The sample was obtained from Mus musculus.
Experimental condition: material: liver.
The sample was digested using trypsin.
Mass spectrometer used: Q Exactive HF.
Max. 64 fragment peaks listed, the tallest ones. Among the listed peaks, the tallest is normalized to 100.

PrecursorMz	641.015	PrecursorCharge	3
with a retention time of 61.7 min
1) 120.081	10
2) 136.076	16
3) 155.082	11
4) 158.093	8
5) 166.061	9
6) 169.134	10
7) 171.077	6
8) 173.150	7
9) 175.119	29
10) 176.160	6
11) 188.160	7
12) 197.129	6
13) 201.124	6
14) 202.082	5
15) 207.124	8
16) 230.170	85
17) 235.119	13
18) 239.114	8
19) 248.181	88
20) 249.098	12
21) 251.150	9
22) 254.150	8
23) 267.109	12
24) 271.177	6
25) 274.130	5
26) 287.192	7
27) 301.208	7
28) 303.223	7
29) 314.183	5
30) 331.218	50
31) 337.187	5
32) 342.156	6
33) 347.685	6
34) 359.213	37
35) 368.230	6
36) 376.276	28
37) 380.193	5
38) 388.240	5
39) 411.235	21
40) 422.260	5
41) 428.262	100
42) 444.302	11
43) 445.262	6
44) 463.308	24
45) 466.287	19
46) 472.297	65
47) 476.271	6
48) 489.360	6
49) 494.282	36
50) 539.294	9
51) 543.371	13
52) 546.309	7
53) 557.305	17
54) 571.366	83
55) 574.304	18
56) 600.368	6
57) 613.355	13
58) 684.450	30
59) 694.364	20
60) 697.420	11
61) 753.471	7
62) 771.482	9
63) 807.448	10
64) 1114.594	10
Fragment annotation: {"175.12": "y1", "428.26": "y4", "557.31": "y5", "694.36": "y6", "347.69": "y6++", "807.45": "y7", "359.21": "b1", "472.30": "b2", "571.37": "b3", "684.45": "b4", "771.48": "b5", "1114.59": "b8", "158.09": "y1-NH3", "314.18": "y3-NH3", "411.24": "y4-NH3", "539.29": "y5-H2O", "753.47": "b5-H2O", "331.22": "a1", "444.30": "a2", "543.37": "a3", "155.08": "internal-PG", "201.12": "internal-LS", "202.08": "internal-SN", "239.11": "internal-HE-CO", "249.10": "internal-HE-H2O", "251.15": "internal-LH", "254.15": "internal-PGV", "267.11": "internal-HE", "380.19": "internal-LHE", "230.17": "whole tag"}
Ranking:
#1 (+229.16)-ELVLSNNDLHEPGVR, 99%
Modifications: a TMT 6/10/11-plex tag on the N-terminus
Share of listed intensity explained: 62%
Bond coverage: 10 of 14
Source protein: Ribonuclease inhibitor (Rnh1, Q91VI7)
Position in protein: 169-183
Taxon: Mus musculus
Observed mass: 1920.023 Da